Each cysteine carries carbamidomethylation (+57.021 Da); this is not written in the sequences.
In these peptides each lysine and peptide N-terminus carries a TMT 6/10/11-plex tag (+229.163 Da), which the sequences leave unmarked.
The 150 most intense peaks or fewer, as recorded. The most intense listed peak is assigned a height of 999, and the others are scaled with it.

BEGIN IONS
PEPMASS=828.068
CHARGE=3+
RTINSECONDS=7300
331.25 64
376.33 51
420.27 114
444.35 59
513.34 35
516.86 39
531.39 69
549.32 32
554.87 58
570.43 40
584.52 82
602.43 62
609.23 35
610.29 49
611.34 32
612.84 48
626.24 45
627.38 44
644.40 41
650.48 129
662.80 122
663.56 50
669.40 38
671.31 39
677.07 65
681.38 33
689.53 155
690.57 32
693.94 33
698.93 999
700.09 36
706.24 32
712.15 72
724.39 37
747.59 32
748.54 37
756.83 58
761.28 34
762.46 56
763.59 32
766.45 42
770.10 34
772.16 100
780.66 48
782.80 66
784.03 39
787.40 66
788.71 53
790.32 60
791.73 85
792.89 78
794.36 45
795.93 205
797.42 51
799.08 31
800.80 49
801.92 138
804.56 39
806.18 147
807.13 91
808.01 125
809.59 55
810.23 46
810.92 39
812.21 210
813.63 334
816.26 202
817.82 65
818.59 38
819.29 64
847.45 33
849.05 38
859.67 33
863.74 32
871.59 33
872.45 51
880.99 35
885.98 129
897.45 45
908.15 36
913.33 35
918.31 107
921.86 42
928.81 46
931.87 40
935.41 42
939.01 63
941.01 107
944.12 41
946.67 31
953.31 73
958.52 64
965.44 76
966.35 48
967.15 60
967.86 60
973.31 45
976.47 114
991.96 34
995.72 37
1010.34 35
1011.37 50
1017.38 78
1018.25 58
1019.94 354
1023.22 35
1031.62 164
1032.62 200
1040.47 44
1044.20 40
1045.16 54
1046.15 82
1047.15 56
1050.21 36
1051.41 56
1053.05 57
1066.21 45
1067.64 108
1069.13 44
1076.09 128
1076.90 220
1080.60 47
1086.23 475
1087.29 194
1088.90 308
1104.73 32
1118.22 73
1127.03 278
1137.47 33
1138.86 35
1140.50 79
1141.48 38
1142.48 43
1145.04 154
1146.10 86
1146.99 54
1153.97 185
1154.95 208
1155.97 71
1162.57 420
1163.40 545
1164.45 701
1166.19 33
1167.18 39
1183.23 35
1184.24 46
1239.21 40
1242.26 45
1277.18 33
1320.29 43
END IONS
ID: TISASTQVQGGDFNLYENMR with a sodium ion in place of a proton (+21.982 Da); the site is not settled
Posterior probability: 0.90
Organism: Homo sapiens
Observed mass: 2481.182 Da
Annotation: 331.25 b1 | 420.27 y3 | 444.35 b2 | 549.32 y4 | 602.43 b4 | 689.53 b5 | 690.57 b5+i | 698.93 b12^2 | 885.98 b15^2 | 918.31 b7 | 941.01 y16^2 | 976.47 y17^2 | 1019.94 y18^2 | 1067.64 y19-H2O^2 | 1076.90 y19^2 | 1086.23 y8 | 1087.29 y8+i | 1088.90 b18^2 | 1154.95 b19^2

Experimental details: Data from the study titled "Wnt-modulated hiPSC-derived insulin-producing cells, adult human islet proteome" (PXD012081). The analysed material came from Homo sapiens. Sample details: run type: fraction series; material: hiPSC-derived pancreatic endocrine cells and adult pancreatic islets (mixed in TMT pool); extract: basic pH reversed-phase peptide fraction. Peptides were produced with trypsin as the protease. Data were collected with CID fragmentation on Orbitrap Fusion. Fragment m/z values are accurate only to about 0.5.